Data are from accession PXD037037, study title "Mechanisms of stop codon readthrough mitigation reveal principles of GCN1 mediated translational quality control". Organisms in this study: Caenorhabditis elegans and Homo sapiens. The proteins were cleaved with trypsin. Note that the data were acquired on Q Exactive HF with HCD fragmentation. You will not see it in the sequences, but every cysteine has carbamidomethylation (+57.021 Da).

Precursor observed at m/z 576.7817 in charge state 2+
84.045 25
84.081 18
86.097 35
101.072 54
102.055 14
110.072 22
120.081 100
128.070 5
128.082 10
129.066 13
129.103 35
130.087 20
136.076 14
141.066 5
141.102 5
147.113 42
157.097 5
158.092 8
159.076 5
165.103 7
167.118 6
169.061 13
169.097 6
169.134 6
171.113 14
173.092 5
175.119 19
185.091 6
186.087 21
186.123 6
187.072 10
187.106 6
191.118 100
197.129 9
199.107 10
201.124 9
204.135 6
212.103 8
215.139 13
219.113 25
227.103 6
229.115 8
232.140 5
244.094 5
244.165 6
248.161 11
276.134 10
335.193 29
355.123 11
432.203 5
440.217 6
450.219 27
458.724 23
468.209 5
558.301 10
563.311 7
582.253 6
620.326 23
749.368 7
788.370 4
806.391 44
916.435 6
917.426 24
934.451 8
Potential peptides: {"AFQGEGLDSTK": 0.99}
Modified residues: none
Theoretical neutral mass: 1151.5459 Da
Precursor mass error: +2.6 ppm
Matched intensity: 73%
Bonds covered: 8 of 10
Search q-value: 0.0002
Observed mass: 1151.549 Da
Fragment annotation: [(84.045, "Imm-E-H2O"), (84.081, "Imm-K-NH3"), (86.097, "Imm-L/I"), (101.072, "Imm-Q"), (102.055, "Imm-E"), (120.081, "Imm-F"), (129.103, "y1-H2O+"), (130.087, "y1-NH3+"), (147.113, "y1+"), (158.092, "internal QG-CO"), (159.076, "internal GE-CO"), (169.061, "internal GE-H2O"), (171.113, "internal GL"), (186.087, "internal QG"), (187.072, "internal GE"), (191.118, "a2+"), (219.113, "b2+"), (244.094, "internal GEG"), (248.161, "y2+"), (276.134, "internal FQ"), (335.193, "y3+"), (450.219, "y4+"), (458.724, "y9-H2O++"), (620.326, "y6+"), (749.368, "y7+"), (806.391, "y8+"), (916.435, "y9-H2O+"), (917.426, "y9-NH3+"), (934.451, "y9+")]